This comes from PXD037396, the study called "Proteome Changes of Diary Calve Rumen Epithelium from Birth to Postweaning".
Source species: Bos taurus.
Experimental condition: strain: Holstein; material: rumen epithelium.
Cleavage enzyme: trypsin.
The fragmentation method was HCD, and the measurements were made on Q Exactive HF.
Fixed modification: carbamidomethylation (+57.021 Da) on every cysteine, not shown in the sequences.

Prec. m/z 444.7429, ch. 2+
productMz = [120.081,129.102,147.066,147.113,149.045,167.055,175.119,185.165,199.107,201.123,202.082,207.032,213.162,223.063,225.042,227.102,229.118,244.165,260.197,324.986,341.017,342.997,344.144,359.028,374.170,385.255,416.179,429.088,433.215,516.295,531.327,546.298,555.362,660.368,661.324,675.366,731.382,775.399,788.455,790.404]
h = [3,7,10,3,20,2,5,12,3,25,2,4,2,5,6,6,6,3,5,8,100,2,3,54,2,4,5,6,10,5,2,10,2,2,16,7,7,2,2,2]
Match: LDEGLVSR, strong, 90%
Mass error: +0.0 ppm | Explained intensity: 11% | Cleavages seen: 4 of 7 | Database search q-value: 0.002 | Source protein: Protein CIST1 (CIST1, Q1ECS6) | Protein positions: 218-225 | Observed mass: 887.471 Da | Order not shown by the fragments: G4-S7
Identified fragments:
m/z 175.119: y1
m/z 201.123: a2
m/z 229.118: b2
m/z 531.327: y5
m/z 660.368: y6
m/z 775.399: y7